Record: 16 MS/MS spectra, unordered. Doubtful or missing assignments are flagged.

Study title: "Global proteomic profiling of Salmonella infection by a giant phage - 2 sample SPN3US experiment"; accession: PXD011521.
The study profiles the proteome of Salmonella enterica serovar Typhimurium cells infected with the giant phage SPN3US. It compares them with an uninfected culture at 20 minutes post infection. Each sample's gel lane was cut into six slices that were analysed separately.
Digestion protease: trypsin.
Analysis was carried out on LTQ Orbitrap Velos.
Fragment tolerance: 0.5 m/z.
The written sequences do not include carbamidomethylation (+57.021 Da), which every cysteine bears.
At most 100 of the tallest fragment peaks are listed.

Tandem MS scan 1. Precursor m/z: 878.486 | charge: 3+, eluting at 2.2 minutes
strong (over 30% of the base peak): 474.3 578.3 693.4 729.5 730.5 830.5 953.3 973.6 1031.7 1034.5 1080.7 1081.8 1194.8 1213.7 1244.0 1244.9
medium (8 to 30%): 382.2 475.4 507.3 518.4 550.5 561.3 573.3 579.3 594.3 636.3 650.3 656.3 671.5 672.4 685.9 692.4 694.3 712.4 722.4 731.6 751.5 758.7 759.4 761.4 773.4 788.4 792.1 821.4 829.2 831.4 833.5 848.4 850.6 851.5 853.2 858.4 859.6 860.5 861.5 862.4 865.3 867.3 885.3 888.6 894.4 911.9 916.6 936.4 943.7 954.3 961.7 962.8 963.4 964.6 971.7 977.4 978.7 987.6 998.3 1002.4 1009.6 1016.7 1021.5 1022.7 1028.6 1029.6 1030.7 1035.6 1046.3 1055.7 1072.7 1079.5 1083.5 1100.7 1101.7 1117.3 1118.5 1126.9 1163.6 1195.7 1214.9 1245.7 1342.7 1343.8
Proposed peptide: (+26.02)-LGANPVPLQLAIGAEEGFTGVVDLVK - favoured, 75%
What each peak is: 382.2 b4+, 474.3 y4+, 573.3 y5+, 578.3 b6+, 579.3 b6+ 13C, 671.5 b14++, 672.4 y6+, 712.4 y7-NH3+, 729.5 y7+, 730.5 y7+ 13C, 788.4 b8+, 829.2 b17++, 830.5 y8+, 831.4 y8+ 13C, 916.6 b9+, 953.3 b19++, 1028.6 y20++, 1029.6 b10+, 1030.7 b10+ 13C, 1034.5 y10+, 1035.6 y10+ 13C, 1080.7 b22++, 1100.7 b11+, 1101.7 b11+ 13C, 1163.6 y11+, 1194.8 b24++, 1213.7 b12+, 1214.9 b12+ 13C, 1244.0 b25++

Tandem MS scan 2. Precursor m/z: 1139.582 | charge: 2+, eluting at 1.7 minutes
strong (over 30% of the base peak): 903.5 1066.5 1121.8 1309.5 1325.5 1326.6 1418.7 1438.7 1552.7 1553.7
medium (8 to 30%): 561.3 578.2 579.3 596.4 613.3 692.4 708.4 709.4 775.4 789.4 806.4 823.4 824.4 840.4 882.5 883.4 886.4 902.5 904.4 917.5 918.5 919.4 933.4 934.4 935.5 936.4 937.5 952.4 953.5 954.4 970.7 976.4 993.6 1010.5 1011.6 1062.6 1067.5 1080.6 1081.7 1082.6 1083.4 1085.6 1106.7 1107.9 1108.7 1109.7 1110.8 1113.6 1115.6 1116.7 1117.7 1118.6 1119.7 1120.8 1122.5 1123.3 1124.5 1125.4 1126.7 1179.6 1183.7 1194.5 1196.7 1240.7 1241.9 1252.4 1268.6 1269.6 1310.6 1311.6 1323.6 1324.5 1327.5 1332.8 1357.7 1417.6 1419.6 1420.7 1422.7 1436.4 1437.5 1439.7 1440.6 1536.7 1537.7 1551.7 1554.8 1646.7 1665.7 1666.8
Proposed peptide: LTGNNLLNLGW(+15.99)YQDVSDVLK - uncertain, 55%
What each peak is: 561.3 y5+, 613.3 b6+, 708.4 b7-H2O+, 709.4 b7-NH3+, 775.4 y7+, 823.4 b8-NH3+, 824.4 b8-NH3+ 13C, 840.4 b8+, 903.5 y8+, 904.4 y8+ 13C, 935.5 b9-H2O+, 936.4 b9-NH3+, 937.5 b9-NH3+ 13C, 953.5 b9+, 954.4 b9+ 13C, 1010.5 b10+, 1066.5 y9+, 1067.5 y9+ 13C, 1268.6 y10+, 1269.6 y10+ 13C, 1325.5 y11+, 1326.6 y11+ 13C, 1357.7 b12-H2O+, 1438.7 y12+, 1439.7 y12+ 13C, 1552.7 y13+, 1553.7 y13+ 13C, 1665.7 y14+, 1666.8 y14+ 13C

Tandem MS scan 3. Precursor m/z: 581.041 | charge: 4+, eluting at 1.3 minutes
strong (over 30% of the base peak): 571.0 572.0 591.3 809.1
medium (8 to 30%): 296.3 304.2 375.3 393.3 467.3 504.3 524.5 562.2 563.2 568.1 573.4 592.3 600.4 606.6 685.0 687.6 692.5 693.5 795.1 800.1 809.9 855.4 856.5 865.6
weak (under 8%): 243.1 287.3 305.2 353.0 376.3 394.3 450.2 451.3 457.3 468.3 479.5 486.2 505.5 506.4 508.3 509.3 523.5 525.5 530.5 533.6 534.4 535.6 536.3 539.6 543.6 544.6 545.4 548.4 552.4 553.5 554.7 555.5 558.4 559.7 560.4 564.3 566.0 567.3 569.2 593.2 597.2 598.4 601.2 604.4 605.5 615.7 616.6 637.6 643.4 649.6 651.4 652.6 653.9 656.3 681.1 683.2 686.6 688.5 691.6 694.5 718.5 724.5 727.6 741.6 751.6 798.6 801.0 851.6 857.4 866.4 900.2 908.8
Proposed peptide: IETLFTNDLDHGPYISETVR with an M+1 precursor - secure, 98%
Modified residues: none | Matched intensity: 37% | Residues whose order the peaks leave open: I1-E2, T3-L4, T6-L9, D10-Y14, T18-R20
What each peak is: 243.1 b2+, 296.3 y5++, 375.3 y3+, 376.3 y3+ 13C, 457.3 b4+, 504.3 y4+, 524.5 b9++, 571.0 y10-H2O++, 591.3 y5+, 592.3 y5+ 13C, 604.4 b5+, 685.0 y12-H2O++, 809.1 b14++, 865.6 b15++

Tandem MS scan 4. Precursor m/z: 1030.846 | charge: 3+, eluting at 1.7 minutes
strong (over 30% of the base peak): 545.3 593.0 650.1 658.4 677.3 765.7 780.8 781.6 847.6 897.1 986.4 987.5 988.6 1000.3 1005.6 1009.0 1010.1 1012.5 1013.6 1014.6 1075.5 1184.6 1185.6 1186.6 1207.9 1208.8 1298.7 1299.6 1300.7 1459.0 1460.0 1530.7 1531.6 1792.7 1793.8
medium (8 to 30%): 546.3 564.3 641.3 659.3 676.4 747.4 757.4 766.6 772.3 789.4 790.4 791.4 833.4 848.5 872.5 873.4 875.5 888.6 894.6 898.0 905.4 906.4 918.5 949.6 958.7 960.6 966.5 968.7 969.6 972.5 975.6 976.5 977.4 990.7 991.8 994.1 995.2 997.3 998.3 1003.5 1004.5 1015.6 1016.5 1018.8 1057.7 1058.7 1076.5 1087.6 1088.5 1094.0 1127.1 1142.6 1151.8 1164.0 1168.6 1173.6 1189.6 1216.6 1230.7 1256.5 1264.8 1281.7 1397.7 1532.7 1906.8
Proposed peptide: N(+0.98)GDYLILDAVNNQVYVNPTNDVIEQLR - probable, 95%
Modified residues: deamidation on N1 | Matched intensity: 49% | Residues whose order the peaks leave open: N1-G2, D3-L5, Q13-V14, E24-L26
What each peak is: 545.3 y4+, 546.3 y4+ 13C, 564.3 b5+, 593.0 y10++, 641.3 y5-NH3+, 650.1 y11++, 658.4 y5+, 677.3 b6+, 757.4 y6+, 765.7 b14++, 780.8 y13++, 790.4 b7+, 791.4 b7+ 13C, 847.6 b15++, 872.5 y7+, 894.6 y15++, 897.1 b16++, 905.4 b8+, 976.5 b9+, 977.4 b9+ 13C, 986.4 y8+, 1009.0 y17++, 1075.5 b10+, 1076.5 b10+ 13C, 1087.6 y9+, 1184.6 y10+, 1185.6 y10+ 13C, 1189.6 b11+, 1207.9 y21++, 1281.7 y11-NH3+, 1298.7 y11+, 1397.7 y12+, 1459.0 b26++, 1460.0 y25++, 1530.7 b14+, 1531.6 b14+ 13C, 1792.7 b16+, 1793.8 b16+ 13C, 1906.8 b17+

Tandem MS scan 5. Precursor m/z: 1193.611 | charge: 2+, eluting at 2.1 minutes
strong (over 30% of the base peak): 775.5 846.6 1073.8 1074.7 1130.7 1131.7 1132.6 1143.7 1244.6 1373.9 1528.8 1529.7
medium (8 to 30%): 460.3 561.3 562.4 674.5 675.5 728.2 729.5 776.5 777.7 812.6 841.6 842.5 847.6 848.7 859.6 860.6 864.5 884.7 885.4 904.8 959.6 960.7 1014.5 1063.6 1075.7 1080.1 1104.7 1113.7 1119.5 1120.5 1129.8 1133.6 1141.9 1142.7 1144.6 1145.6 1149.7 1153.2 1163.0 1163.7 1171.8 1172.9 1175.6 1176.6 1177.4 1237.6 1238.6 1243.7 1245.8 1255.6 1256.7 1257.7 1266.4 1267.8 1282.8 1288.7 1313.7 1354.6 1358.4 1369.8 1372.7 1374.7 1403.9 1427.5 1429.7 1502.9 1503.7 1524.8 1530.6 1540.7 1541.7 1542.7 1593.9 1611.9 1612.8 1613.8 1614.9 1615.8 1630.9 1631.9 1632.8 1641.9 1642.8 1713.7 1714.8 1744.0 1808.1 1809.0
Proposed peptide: AN(+0.98)EVDLLEEELGNLATLTDVVK - favoured, 80%; else ANEVDLLEEELGN(+0.98)LATLTDVVK - outside chance, 10%
The site of the modification is ambiguous.
What each peak is (best match): 460.3 y4+, 561.3 y5+, 674.5 y6+, 775.5 y7+, 776.5 y7+ 13C, 846.6 y8+, 847.6 y8+ 13C, 885.4 b8+, 959.6 y9+, 960.7 y9+ 13C, 1014.5 b9+, 1073.8 y10+, 1113.7 y11-NH3+, 1130.7 y11+, 1143.7 b10+, 1144.6 b10+ 13C, 1238.6 b11-H2O+, 1243.7 y12+, 1256.7 b11+, 1257.7 b11+ 13C, 1313.7 b12+, 1372.7 y13+, 1540.7 b14+, 1541.7 b14+ 13C, 1593.9 b15-H2O+, 1611.9 b15+, 1612.8 b15+ 13C, 1630.9 y15+, 1631.9 y15+ 13C, 1744.0 y16+

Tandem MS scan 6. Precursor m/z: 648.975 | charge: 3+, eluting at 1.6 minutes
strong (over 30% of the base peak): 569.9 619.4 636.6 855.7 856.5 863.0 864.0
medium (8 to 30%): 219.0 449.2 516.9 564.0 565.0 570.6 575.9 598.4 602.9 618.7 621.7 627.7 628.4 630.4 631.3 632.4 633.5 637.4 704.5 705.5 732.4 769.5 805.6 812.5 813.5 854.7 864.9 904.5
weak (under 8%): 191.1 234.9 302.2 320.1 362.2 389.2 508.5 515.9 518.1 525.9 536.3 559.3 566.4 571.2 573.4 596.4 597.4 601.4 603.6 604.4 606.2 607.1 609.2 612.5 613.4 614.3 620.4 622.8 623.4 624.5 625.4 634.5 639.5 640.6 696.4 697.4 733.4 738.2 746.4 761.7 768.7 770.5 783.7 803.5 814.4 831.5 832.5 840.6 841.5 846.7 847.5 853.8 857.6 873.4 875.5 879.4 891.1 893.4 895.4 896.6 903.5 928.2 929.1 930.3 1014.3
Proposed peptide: AFTSEEFTH(+15.99)FLEELTK - favoured, 70%
What each peak is: 191.1 a2+, 219.0 b2+, 320.1 b3+, 516.9 y8++, 536.3 b5+, 598.4 b10-H2O++, 619.4 y5+, 620.4 y5+ 13C, 732.4 y6+, 733.4 y6+ 13C, 812.5 b7+, 864.0 y14++, 879.4 y7+

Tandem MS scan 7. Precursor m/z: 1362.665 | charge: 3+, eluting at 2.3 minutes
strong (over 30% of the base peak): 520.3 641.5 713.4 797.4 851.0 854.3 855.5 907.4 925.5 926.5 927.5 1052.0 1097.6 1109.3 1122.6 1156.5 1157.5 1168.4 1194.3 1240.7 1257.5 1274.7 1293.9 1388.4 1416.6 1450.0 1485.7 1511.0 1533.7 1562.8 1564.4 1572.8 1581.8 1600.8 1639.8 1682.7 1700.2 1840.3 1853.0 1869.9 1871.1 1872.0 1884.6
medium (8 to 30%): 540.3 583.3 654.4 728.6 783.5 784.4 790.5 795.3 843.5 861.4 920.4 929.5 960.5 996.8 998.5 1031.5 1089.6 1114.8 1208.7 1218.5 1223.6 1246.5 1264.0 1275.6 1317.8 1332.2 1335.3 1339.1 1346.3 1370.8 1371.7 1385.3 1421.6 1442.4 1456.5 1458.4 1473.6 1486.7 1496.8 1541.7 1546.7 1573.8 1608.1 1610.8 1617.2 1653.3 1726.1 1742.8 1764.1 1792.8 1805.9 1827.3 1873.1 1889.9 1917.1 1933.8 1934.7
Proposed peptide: LEALLNFQQVTLDLTGLDM(+15.99)ASASLLDEATAAAEAM(+31.99)AMAK - outside chance, 20%; else LEALLNFQQVTLDLTGLDM(+15.99)ASASLLDEATAAAEAMAM(+31.99)AK - outside chance, 15%
The site of the modification is ambiguous.
What each peak is (best match): 540.3 b5+, 583.3 y5+, 654.4 b6+ or y6+, 784.4 b7-NH3+, 854.3 y8+, 925.5 y9+, 926.5 y9+ 13C, 929.5 b8+, 1052.0 y21++, 1097.6 y11+, 1109.3 y22++, 1156.5 b10+, 1168.4 y12+, 1194.3 y24++, 1257.5 b11+, 1370.8 b12+, 1371.7 b12+ 13C, 1485.7 b13+, 1486.7 b13+ 13C, 1617.2 b31++, 1869.9 b17+ or b36++

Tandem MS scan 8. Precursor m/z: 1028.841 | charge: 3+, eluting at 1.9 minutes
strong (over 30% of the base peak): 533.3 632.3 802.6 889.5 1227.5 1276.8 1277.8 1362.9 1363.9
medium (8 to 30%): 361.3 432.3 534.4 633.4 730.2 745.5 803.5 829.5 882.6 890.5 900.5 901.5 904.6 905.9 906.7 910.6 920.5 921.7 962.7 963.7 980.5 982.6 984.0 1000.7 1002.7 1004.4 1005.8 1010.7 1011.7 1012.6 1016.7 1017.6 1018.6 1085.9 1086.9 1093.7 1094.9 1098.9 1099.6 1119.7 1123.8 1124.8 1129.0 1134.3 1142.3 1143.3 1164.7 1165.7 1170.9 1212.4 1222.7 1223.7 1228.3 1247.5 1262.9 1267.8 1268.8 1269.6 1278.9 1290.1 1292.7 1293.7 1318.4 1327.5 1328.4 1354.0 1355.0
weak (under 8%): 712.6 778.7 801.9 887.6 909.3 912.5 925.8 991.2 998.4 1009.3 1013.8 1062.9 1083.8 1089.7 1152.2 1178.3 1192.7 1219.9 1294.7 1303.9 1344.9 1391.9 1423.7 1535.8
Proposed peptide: HEIISEAEAE(+14.02)VAEIQEQFQSGLVTAGER - favoured, 75%
What each peak is: 361.3 y3+, 432.3 y4+, 533.3 y5+, 534.4 y5+ 13C, 632.3 y6+, 633.4 y6+ 13C, 745.5 y7+, 802.6 y8+, 803.5 y8+ 13C, 887.6 y16-H2O++, 889.5 y9+, 890.5 y9+ 13C, 980.5 b9+, 1017.6 y10+, 1018.6 y10+ 13C, 1089.7 b19-H2O++, 1142.3 b20++, 1164.7 y11+, 1165.7 y11+ 13C, 1170.9 b21++, 1222.7 b11+, 1227.5 b22++, 1267.8 b23-H2O++, 1276.8 b23++, 1292.7 y12+, 1327.5 b24++, 1362.9 b25++, 1535.8 b14+

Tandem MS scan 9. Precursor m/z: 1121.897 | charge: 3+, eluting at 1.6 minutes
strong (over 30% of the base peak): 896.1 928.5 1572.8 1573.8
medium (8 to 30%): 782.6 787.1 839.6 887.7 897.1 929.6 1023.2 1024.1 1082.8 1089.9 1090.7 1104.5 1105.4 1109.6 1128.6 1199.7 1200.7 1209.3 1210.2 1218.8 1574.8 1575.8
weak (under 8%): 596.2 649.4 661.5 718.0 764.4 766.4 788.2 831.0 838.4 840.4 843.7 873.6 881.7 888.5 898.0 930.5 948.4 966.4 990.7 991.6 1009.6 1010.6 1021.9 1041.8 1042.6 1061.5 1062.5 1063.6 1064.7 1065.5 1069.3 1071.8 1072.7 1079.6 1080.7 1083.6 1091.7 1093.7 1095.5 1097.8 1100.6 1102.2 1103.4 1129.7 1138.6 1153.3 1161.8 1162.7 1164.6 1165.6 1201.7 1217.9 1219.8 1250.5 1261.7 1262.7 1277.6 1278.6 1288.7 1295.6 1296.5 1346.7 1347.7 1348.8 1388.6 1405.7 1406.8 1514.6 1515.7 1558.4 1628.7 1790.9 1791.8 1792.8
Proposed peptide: HHQTYVNNANAALEN(+0.98)LPEFASLPVEELITK - uncertain, 50%; else HHQTYVNNANAALENLPEFASLPVEELITK with an M+1 precursor - outside chance, 20%; else HHQTYVNNAN(+0.98)AALENLPEFASLPVEELITK - outside chance, 10%; else HHQTYVN(+0.98)NANAALENLPEFASLPVEELITK - outside chance, 5%
What each peak is (best match): 766.4 b6+, 782.6 b14++, 787.1 y14++, 843.7 y15++, 887.7 b16-H2O++, 896.1 b16++, 928.5 y8+, 929.6 y8+ 13C, 1009.6 b18++, 1065.5 b9+, 1082.8 b19++, 1109.6 b20-H2O++, 1128.6 y10+, 1129.7 y10+ 13C, 1199.7 y11+, 1218.8 b22++, 1250.5 b11+, 1346.7 y12+, 1347.7 y12+ 13C, 1572.8 y14+, 1573.8 y14+ 13C

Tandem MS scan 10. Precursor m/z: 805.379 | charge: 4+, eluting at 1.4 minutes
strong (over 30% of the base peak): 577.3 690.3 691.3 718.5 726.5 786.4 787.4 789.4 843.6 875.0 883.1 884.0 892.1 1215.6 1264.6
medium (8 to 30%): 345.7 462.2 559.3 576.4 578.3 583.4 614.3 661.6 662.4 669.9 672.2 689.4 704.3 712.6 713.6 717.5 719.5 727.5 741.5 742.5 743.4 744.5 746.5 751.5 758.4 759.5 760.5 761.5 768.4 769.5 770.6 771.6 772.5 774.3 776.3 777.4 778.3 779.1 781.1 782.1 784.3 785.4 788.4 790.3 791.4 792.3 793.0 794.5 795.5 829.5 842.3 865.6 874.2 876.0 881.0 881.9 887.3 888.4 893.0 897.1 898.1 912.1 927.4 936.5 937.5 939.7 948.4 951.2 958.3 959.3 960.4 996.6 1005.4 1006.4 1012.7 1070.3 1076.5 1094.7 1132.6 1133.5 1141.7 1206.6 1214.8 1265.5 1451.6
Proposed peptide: DIKEQEVYMGEIPLM(+15.99)TDNGTFVIN(+0.98)GTER with an M+2 precursor - probable, 90%
Modified residues: oxidation on M15 and deamidation on N24 | Matched intensity: 32% | Residues whose order the peaks leave open: D1-Q5, Y8-G10, E11-I12, P13-L14, T16-N18, G19-T20, G25-R28
What each peak is: 462.2 y4+, 559.3 y5-H2O+, 577.3 y5+, 578.3 y5+ 13C, 614.3 b5+, 690.3 y6+, 691.3 y6+ 13C, 718.5 b12++, 743.4 b6+, 744.5 b6+ 13C, 786.4 y14++, 789.4 y7+, 790.3 y7+ 13C, 842.3 b7+, 897.1 b15++, 936.5 y8+, 937.5 y8+ 13C, 1005.4 b8+ or b17++, 1012.7 y18++, 1076.5 y10-H2O+, 1094.7 y10+, 1214.8 b21++

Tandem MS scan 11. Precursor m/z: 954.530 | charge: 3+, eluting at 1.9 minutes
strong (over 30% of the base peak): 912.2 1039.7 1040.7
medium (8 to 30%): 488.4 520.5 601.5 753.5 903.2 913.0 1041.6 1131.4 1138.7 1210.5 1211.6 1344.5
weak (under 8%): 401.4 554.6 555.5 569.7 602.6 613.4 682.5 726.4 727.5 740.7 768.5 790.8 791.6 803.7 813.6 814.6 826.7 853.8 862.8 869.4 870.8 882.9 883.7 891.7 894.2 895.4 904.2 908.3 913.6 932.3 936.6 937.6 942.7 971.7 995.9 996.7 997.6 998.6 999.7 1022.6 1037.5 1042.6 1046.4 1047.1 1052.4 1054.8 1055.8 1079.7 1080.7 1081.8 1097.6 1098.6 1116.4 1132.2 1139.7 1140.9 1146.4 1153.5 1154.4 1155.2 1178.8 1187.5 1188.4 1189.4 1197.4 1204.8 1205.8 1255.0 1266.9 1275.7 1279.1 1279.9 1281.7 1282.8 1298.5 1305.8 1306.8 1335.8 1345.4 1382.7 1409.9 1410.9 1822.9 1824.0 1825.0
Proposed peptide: AQILQQAGTSVLAQAN(+0.98)QVPQNVLSLLR - uncertain, 55%; else AQILQQAGTSVLAQ(+0.98)ANQVPQNVLSLLR - outside chance, 25%; else AQILQQAGTSVLAQANQ(+0.98)VPQNVLSLLR - outside chance, 15%
The site of the modification is ambiguous.
What each peak is (best match): 401.4 y3+, 488.4 y4+, 520.5 y9++, 601.5 y5+, 602.6 y5+ 13C, 753.5 b7+, 814.6 y7+, 826.7 y15++, 903.2 b18-H2O++, 912.2 b18++, 942.7 y8+, 998.6 b10+, 999.7 b10+ 13C, 1022.6 y9-NH3+, 1039.7 y9+, 1040.7 y9+ 13C, 1097.6 b11+, 1098.6 b11+ 13C, 1131.4 b22++, 1138.7 y10+, 1139.7 y10+ 13C, 1210.5 b12+ or y23-NH3++, 1281.7 b13+, 1282.8 b13+ 13C, 1344.5 b26++, 1409.9 b14+, 1410.9 b14+ 13C

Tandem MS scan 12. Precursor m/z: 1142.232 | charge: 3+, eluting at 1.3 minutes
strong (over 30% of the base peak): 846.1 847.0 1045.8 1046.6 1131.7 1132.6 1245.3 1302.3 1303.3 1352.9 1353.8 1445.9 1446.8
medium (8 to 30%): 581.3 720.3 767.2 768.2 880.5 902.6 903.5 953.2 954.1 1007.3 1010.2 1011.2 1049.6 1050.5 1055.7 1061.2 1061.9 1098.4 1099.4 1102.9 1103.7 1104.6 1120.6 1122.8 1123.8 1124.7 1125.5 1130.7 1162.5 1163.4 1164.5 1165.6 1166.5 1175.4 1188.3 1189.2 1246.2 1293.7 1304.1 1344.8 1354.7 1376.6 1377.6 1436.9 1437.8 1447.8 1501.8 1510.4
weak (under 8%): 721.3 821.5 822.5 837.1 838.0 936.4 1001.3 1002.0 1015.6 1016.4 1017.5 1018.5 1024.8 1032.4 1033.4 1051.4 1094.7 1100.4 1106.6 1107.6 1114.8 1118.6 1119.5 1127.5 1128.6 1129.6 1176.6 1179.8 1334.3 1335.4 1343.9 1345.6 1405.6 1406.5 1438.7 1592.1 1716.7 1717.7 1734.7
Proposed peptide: LEYQWTNNIGDANTIGTRPDNGLLSVGVSYR with an M+1 precursor - uncertain, 50%; else LEYQWTN(+0.98)NIGDANTIGTRPDNGLLSVGVSYR - outside chance, 15%; else LEYQ(+0.98)WTNNIGDANTIGTRPDNGLLSVGVSYR - outside chance, 15%
What each peak is (best match): 581.3 y5+, 720.3 b5+, 721.3 b5+ 13C, 767.2 y14++ or y7+, 821.5 b6+, 846.1 y16++, 880.5 y8+, 902.6 y17++, 953.2 y18++, 1010.2 y19++, 1024.8 b18++, 1045.8 y20++, 1049.6 b8+, 1050.5 y10+, 1051.4 y10+ 13C, 1130.7 b20++, 1131.7 y22++, 1162.5 b9+, 1164.5 y11+, 1165.6 y11+ 13C, 1188.3 y23++, 1245.3 y24++, 1302.3 y25++, 1352.9 y26++, 1376.6 y13+, 1377.6 a12+, 1405.6 b12+, 1406.5 b12+ 13C, 1436.9 y27-H2O++, 1445.9 y27++

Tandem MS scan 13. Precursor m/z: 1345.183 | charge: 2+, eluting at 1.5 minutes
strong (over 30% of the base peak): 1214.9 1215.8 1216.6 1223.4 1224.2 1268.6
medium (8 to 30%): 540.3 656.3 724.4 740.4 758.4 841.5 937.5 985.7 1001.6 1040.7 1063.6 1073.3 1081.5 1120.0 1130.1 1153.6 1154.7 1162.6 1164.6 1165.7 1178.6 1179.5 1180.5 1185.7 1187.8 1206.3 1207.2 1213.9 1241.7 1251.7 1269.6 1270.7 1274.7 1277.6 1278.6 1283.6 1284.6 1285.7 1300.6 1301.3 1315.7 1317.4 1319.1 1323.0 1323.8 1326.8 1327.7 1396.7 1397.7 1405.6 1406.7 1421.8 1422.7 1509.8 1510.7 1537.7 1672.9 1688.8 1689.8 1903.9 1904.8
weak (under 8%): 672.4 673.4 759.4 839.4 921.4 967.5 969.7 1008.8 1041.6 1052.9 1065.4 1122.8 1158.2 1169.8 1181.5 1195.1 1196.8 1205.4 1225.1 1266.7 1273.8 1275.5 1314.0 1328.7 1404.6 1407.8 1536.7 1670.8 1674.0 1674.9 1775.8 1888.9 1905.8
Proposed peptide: unidentified

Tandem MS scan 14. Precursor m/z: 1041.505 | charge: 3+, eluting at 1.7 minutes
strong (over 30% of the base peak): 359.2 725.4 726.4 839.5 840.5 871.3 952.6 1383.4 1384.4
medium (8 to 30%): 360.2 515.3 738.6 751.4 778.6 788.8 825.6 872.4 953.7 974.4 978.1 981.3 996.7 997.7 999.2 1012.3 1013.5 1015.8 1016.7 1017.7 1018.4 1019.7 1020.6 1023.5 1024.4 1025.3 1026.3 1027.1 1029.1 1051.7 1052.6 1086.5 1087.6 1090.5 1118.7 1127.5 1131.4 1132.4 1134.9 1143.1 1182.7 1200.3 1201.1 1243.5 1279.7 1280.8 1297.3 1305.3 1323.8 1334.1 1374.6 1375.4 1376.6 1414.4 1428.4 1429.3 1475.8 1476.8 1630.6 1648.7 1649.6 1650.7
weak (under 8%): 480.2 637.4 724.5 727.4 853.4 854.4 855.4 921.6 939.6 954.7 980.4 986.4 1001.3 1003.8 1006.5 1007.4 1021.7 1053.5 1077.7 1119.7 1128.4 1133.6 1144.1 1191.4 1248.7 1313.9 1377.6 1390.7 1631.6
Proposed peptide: (+42.01)-INPIEDM(+15.99)PYDENGTPVDIVLNPLGVPSR - probable, 85%
Modified residues: acetylation on the N-terminus and oxidation on M7 | Matched intensity: 43% | Residues whose order the peaks leave open: I1-I4, E5-D6, P8-Y9, D10-E11, N12-T14, P15-V16, P22-L23, G24-V25, P26-R28
What each peak is: 359.2 y3+, 360.2 y3+ 13C, 480.2 b4+, 515.3 y5+, 724.5 b6+, 725.4 y7+, 726.4 y7+ 13C, 738.6 y14++, 839.5 y8+, 840.5 y8+ 13C, 853.4 b7-H2O+, 854.4 b7-NH3+, 871.3 b7+, 872.4 b7+ 13C, 952.6 y9+, 953.7 y9+ 13C, 980.4 b17++, 996.7 y19++, 1051.7 y10+, 1052.6 y10+ 13C, 1086.5 b19++, 1131.4 b9+, 1132.4 b9+ 13C, 1200.3 y22++, 1279.7 y12+, 1280.8 y12+ 13C, 1375.4 b11+, 1376.6 b11+ 13C

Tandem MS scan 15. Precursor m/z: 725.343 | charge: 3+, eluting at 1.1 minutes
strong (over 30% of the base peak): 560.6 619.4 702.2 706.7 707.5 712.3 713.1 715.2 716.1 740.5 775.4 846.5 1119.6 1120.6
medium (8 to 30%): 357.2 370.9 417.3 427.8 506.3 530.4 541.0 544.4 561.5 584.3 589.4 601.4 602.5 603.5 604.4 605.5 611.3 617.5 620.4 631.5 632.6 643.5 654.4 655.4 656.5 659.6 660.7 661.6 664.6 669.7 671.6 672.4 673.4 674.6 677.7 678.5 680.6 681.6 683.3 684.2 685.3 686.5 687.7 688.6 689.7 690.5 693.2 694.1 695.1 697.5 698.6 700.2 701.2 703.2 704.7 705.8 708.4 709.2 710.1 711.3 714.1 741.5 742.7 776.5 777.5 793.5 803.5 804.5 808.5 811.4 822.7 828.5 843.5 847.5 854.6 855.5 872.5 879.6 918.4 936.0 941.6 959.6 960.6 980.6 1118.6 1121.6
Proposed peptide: DVTTGDTLCDP(+15.99)ENPIILER - outside chance, 35%
What each peak is: 417.3 y3+ or b4+, 530.4 y4+, 643.5 y5+, 686.5 y11++, 740.5 y6+, 741.5 y6+ 13C, 793.5 y13++, 803.5 b8+, 804.5 b8+ 13C, 854.6 y7+, 855.5 y7+ 13C, 879.6 y15++ or b16++, 936.0 b17++, 980.6 y17++

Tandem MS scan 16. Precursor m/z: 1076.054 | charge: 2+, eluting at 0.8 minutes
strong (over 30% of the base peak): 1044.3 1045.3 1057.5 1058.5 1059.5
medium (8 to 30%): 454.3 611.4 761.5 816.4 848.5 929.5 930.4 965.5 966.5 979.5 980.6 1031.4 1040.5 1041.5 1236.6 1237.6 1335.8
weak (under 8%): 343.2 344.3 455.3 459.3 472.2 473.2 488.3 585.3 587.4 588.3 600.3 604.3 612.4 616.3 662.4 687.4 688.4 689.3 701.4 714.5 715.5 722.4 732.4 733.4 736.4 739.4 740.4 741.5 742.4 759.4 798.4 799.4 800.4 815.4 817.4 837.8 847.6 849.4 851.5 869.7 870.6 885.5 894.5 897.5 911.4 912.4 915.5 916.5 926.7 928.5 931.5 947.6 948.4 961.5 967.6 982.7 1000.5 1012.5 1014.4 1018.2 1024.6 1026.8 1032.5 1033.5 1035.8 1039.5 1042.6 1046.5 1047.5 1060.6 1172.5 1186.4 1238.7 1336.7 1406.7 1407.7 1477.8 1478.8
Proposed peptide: GEILGGM(+15.99)AAVE(+14.02)QPEKPAAQPK - probable, 90%
Modified residues: oxidation on M7 and methylation on E11 | Matched intensity: 34% | Residues whose order the peaks leave open: G1-M7, P13-E14, P16-K21
What each peak is: 611.4 y6+, 612.4 y6+ 13C, 722.4 y7-NH3+, 739.4 y7+, 740.4 y7+ 13C, 798.4 b9-H2O+, 816.4 b9+, 817.4 b9+ 13C, 851.5 y8-NH3+, 897.5 b10-H2O+, 915.5 b10+, 916.5 b10+ 13C, 947.6 y9-H2O+, 965.5 y9+, 966.5 y9+ 13C, 1040.5 b11-H2O+, 1058.5 b11+, 1059.5 b11+ 13C, 1236.6 y11+, 1237.6 y11+ 13C, 1335.8 y12+, 1336.7 y12+ 13C, 1406.7 y13+, 1407.7 y13+ 13C, 1477.8 y14+, 1478.8 y14+ 13C